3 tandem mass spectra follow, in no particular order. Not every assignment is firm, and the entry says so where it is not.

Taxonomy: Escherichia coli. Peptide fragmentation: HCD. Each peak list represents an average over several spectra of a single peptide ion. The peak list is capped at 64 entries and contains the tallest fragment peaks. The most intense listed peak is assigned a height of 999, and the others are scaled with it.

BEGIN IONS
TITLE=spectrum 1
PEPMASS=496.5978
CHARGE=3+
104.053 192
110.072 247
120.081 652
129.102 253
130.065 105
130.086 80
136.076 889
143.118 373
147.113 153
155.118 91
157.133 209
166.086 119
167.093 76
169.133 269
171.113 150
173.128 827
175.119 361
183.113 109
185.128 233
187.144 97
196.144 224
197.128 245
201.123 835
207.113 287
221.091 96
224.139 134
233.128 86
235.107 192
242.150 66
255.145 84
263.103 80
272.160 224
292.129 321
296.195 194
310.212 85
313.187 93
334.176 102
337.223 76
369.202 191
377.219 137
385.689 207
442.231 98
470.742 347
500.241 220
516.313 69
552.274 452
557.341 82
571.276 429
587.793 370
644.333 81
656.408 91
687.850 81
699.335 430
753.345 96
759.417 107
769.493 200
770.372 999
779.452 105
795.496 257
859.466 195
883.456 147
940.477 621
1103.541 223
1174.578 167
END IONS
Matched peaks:
m/z 175.119: y1
m/z 369.202: y2
m/z 500.241: y3
m/z 571.276: y4
m/z 699.335: y5
m/z 770.372: y6
m/z 385.689: y6^2
m/z 883.456: y7
m/z 442.231: y7^2
m/z 940.477: y8
m/z 470.742: y8^2
m/z 1103.541: y9
m/z 552.274: y9^2
m/z 1174.578: y10
m/z 587.793: y10^2
m/z 644.333: y11^2
m/z 687.850: y12^2
m/z 201.123: b2
m/z 753.345: y6-NH3
m/z 183.113: b2-H2O
m/z 296.195: b3-H2O
m/z 173.128: a2
m/z 143.118: internal GI-CO
m/z 157.133: internal IA-CO
m/z 171.113: internal GI
m/z 185.128: internal IA
m/z 207.113: internal AY-CO
m/z 221.091: internal YG
m/z 235.107: internal AY
m/z 242.150: internal GIA
m/z 272.160: internal SIA
m/z 292.129: internal AYG
m/z 313.187: internal IAQ
m/z 334.176: internal YGI
m/z 104.053: imm. M
m/z 110.072: imm. H
m/z 136.076: imm. Y
Possible sequences: {"LSIAYGIAQAMH[Carbamidomethyl]R": "95%"}
Modifications: carbamidomethylation on H12

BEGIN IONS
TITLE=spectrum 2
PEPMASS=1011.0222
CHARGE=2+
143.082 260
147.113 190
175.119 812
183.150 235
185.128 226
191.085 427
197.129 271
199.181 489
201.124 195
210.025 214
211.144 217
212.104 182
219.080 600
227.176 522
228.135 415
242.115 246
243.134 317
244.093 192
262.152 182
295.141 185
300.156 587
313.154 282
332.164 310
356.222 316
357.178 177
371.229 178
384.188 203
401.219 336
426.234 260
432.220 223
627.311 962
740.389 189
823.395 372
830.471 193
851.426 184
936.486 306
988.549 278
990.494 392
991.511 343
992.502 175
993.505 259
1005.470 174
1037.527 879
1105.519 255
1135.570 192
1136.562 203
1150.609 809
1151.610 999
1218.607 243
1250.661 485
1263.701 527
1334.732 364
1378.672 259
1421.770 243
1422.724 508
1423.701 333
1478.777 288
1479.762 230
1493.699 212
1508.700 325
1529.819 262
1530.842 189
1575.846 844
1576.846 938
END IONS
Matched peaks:
m/z 175.119: y1
m/z 432.220: y4
m/z 823.395: y7
m/z 936.486: y8
m/z 1037.527: y9
m/z 1150.609: y10
m/z 1263.701: y11
m/z 1334.732: y12
m/z 1421.770: y13
m/z 1478.777: y14
m/z 1575.846: y15
m/z 219.080: b2
m/z 332.164: b3
m/z 191.085: a2
m/z 242.115: internal PGS
m/z 313.154: internal PGSA
m/z 426.234: internal PGSAL
m/z 1151.610: y10+i
m/z 1479.762: y14+i
m/z 1576.846: y15+i
Possible sequences: {"SMLNPGSALLTLS[Formyl]YLGAER": "99%"}
Modifications: formylation on S13

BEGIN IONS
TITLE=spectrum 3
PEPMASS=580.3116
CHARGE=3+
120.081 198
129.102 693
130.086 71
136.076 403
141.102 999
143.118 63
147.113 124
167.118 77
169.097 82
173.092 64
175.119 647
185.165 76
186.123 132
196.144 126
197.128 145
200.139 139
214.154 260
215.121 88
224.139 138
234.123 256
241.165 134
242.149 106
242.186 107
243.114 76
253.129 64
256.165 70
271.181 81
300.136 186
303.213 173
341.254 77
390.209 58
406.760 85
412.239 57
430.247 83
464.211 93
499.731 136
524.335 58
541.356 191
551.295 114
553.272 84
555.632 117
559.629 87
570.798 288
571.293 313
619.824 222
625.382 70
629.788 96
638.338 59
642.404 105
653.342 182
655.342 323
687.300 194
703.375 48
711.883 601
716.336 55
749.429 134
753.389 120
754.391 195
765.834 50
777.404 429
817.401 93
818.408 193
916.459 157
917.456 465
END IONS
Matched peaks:
m/z 175.119: y1
m/z 541.356: y4
m/z 271.181: y4^2
m/z 642.404: y5
m/z 406.760: y7^2
m/z 551.295: y9^2
m/z 619.824: y10^2
m/z 655.342: y11^2
m/z 711.883: y12^2
m/z 777.404: y13^2
m/z 430.247: b3
m/z 638.338: b5
m/z 464.211: b7^2
m/z 499.731: b8^2
m/z 625.382: y5-NH3
m/z 703.375: y12-NH3^2
m/z 300.136: b2-NH3
m/z 412.239: b3-H2O
Possible sequences: {"K[Carbamidomethyl]MLAHC[Carbamidomethyl]EAVTPIRR": "65%", "[Carbamidomethyl]-KMLAHC[Carbamidomethyl]EAVTPIRR": "25%", "KM[Carbamidomethyl]LAHC[Carbamidomethyl]EAVTPIRR": "10%"}
Too few site-determining ions to place the modification firmly.